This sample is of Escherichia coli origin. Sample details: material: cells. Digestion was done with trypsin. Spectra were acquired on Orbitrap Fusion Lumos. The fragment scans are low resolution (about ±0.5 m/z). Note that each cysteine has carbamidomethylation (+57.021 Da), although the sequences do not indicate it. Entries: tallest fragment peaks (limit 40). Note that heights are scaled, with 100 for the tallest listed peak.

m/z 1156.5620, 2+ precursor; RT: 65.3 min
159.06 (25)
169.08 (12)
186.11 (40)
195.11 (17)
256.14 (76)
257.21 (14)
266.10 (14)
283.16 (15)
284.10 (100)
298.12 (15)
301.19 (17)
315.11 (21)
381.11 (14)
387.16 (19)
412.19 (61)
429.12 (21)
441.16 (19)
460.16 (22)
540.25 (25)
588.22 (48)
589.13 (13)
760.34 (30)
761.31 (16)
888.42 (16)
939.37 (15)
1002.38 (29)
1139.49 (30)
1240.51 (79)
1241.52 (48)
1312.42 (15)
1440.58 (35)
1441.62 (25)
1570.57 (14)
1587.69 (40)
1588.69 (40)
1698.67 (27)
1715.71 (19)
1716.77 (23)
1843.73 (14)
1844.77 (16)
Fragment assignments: y5 588.22; y7 760.34; y8 888.42; y9 1002.38; y10 1139.49; y11 1240.51; y13 1440.58; y14 1587.69; y15 1715.71; y16 1843.73; b3 283.16; y3-H2O 315.11; y14-NH3 1570.57; y15-NH3 1698.67; b2-NH3 169.08; b3-NH3 266.10; a4 441.16; b2 or y2-H2O 186.11; immonium W 159.06; y5 M+1 589.13; y7 M+1 761.31; y11 M+1 1241.52; y13 M+1 1441.62; y14 M+1 1588.69; y15 M+1 1716.77; y16 M+1 1844.77
Top hit: ANPWQQFAETHNKGDRVEGK
Match probability: 0.99
Alternative assignments: none
Formula: C100H150N32O32 | Precursor error: +0.0 ppm | Cleavages seen: 11 of 19 | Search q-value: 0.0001 | From protein: Small ribosomal subunit protein bS1 (rpsA, P0AG69) | Protein positions: 351-370 | Taxon: Escherichia coli | Precursor neutral mass: 2311.109 Da | Residues whose order the peaks leave open: A1-P3, A8-E9, G14-D15, R16-K20